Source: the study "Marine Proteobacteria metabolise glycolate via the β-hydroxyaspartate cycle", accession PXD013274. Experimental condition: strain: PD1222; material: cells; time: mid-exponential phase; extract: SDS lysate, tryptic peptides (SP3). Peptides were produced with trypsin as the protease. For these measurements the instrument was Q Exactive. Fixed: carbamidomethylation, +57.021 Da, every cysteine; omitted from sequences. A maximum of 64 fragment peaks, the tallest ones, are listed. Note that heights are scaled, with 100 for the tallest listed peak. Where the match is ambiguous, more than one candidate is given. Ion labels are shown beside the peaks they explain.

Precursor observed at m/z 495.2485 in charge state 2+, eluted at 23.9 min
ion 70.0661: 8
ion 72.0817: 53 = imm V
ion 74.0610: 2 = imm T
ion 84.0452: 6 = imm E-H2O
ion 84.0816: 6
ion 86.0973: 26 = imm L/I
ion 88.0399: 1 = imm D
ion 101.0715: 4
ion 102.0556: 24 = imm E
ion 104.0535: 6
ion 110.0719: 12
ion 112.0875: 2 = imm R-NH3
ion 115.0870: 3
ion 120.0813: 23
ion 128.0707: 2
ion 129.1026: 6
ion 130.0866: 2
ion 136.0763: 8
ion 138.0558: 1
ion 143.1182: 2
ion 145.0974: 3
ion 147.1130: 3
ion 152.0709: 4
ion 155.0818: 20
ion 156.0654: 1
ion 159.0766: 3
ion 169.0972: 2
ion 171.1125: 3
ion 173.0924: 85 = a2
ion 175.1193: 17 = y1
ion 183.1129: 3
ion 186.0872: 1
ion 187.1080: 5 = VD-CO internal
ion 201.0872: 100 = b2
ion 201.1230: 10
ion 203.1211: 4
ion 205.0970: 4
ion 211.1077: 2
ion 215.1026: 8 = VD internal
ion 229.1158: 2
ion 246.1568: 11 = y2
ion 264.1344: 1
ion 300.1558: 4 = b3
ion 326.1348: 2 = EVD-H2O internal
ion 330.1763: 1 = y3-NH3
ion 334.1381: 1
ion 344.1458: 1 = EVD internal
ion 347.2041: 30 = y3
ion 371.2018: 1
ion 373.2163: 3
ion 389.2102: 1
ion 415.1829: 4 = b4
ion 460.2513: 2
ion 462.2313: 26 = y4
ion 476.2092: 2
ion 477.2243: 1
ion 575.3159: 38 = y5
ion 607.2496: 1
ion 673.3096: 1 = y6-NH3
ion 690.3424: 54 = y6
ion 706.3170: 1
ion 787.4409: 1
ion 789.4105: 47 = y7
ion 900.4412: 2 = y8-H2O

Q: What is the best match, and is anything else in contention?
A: AEVDIDTAR, almost certain, 99%

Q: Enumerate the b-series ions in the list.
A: b2, b3 and b4.

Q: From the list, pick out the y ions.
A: y1, y2, y3, y4, y5, y6 and y7.

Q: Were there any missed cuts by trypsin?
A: It has none.